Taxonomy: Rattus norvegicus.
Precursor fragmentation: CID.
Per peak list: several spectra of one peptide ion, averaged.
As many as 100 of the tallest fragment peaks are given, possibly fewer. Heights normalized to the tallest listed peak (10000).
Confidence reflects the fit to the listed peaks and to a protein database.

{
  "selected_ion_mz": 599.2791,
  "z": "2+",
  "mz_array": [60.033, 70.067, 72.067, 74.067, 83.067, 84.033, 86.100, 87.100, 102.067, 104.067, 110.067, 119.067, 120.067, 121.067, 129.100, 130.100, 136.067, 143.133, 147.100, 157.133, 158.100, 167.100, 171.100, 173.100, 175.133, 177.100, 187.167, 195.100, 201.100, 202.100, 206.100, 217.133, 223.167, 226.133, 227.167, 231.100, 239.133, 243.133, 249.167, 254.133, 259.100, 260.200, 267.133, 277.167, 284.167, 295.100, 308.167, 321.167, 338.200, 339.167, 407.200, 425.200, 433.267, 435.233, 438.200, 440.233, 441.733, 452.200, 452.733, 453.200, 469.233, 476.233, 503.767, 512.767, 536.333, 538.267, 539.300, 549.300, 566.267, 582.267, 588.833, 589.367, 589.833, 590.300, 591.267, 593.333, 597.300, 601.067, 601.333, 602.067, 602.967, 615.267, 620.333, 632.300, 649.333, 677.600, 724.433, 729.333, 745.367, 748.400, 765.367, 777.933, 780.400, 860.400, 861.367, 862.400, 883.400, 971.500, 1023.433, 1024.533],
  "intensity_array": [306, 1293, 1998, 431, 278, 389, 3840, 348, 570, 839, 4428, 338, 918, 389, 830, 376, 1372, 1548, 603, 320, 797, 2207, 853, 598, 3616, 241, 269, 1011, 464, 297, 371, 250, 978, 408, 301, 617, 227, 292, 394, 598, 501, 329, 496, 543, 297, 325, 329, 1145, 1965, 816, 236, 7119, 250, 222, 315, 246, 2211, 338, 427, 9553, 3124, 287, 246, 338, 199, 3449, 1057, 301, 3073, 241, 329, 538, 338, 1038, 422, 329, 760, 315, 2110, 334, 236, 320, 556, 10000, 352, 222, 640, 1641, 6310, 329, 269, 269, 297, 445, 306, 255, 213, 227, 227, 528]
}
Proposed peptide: Q(-17.03)FGHIYMYR [0.99]
Mods: cyclisation to pyroglutamate on Q1
Formula: C57H76N14O13S
Ion assignments: 86.10 [L/I immonium] | 158.10 [y1-NH3] | 259.10 [b2] | 321.17 [y2-NH3] | 425.20 [a4] | 441.73 [y6++] | 452.20 [y3-NH3] | 453.20 [b4] | 469.23 [y3] | 566.27 [b5] | 590.30 [precursor-H2O++] | 615.27 [y4-NH3] | 632.30 [y4] | 729.33 [b6] | 745.37 [y5] | 860.40 [b7] | 1023.43 [b8]